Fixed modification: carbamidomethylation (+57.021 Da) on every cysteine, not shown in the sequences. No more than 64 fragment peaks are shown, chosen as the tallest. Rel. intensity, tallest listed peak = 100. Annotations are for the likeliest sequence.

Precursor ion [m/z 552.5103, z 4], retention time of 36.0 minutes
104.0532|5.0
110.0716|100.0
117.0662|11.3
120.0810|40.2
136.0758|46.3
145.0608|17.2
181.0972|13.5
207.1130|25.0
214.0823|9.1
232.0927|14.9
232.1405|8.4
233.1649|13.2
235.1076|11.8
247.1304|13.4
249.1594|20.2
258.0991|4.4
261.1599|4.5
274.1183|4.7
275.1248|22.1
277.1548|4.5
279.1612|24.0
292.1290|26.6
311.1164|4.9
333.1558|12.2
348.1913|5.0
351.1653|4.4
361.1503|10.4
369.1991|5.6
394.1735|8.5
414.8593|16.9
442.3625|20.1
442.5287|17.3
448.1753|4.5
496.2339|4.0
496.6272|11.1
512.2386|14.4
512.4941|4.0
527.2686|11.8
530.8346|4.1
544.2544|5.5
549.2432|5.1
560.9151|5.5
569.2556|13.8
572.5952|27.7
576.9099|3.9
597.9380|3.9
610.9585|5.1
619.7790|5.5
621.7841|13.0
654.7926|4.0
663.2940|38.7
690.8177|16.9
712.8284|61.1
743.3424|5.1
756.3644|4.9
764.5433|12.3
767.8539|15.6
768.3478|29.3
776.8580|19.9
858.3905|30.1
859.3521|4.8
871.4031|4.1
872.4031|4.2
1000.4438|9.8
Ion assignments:
y2: 232.1405
y3: 369.1991
y5: 527.2686
y7: 743.3424
y8: 871.4031
y9: 1000.4438
y10^2: 569.2556
y11^2: 619.7790
y12^2: 663.2940
y12^3: 442.5287
y13^2: 712.8284
y14^2: 776.8580
y15^2: 858.3905
y15^3: 572.5952
b2: 145.0608
b3: 232.0927
y14-NH3^2: 768.3478
b3-H2O: 214.0823
b4-H2O: 361.1503
a2: 117.0662
internal SF-CO: 207.1130
internal FL-CO: 233.1649
internal SF: 235.1076
internal LY-CO: 249.1594
internal FL: 261.1599
internal LY: 277.1548
internal YQ: 292.1290
internal SFL: 348.1913
immonium H: 110.0716
immonium F: 120.0810
immonium Y: 136.0758
y8+i: 872.4031
Sequence: SGSFLYQVSTHEQSESAHGR
Estimated confidence: 50%
Runners-up: SGSFIYQVSTHEQSESAHGR (50%)
Mass alone cannot separate the I and L versions.

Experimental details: Source organism: Homo sapiens. Proteins were digested with trypsin. Ions fragmented via HCD.